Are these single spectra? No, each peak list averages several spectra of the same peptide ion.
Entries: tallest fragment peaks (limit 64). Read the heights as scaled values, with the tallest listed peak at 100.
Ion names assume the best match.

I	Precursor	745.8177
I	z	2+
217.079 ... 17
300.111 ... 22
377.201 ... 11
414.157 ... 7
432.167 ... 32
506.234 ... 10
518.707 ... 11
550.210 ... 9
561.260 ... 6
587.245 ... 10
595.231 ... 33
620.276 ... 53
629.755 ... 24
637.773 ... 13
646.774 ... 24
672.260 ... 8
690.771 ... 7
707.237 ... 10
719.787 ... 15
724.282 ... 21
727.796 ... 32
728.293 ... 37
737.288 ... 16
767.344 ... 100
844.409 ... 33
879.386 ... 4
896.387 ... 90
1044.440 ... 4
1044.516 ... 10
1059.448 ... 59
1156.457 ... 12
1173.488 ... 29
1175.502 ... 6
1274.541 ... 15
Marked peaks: 377.201 y3 | 506.234 y4 | 620.276 y5 | 767.344 y6 | 896.387 y7 | 1059.448 y8 | 1173.488 y9 | 587.245 y9^2+ | 1274.541 y10 | 637.773 y10^2+ | 217.079 b2 | 432.167 b4 | 595.231 b5 | 724.282 b6 | 1156.457 y9-NH3 | 300.111 b3-H2O | 414.157 b4-H2O | 707.237 b6-NH3 | 737.288 precursor-NH3^2+
Top hit: DTTNYEFNEETK - confident, 99%
Theoretical neutral mass: 1489.6209 Da | Intensity explained: 71% | Cleavages seen: 8 of 11 | Stretches of unproven order: D1-T2, E10-K12

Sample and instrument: The sample derives from Zea mays. Method used for fragmentation: CID.